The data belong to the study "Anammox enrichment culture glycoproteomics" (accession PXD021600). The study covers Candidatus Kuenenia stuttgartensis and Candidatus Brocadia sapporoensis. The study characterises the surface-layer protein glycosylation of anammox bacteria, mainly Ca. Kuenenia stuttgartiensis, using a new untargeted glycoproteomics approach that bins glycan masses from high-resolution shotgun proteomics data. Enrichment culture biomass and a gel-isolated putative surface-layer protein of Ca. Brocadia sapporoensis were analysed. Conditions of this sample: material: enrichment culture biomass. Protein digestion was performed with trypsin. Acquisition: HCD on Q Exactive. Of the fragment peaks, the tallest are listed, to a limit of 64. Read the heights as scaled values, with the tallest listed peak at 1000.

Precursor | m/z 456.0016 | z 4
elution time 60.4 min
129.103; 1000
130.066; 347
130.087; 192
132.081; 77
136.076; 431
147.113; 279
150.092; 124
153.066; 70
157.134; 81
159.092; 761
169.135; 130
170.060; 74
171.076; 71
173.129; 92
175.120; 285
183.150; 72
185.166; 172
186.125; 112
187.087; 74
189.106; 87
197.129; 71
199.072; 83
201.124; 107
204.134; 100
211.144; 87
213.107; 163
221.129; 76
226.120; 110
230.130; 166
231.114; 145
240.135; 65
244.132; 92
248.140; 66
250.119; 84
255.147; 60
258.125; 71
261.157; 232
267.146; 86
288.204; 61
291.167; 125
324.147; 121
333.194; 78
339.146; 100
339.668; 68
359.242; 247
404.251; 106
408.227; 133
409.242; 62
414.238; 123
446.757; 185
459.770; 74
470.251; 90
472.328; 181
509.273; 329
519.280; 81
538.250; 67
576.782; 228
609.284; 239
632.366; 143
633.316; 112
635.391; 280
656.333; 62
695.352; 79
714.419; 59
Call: LKGDINFDTGKLDLSGK
Match probability: 0.90
Other candidates: none in contention
Calculated mass: 1819.9680 Da
Mass error: +5.1 ppm
Bond coverage: 9 of 16
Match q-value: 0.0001
Organism: Kuenenia stuttgartiensis
Matched peaks:
129.103  y1-H2O+
147.113  y1+
130.087  y1-NH3+
632.366  y6+
291.167  y3+
414.238  b4+
186.125  y2-H2O+
404.251  y4+
204.134  y2+
519.280  y5+
459.770  y9++
409.242  y8++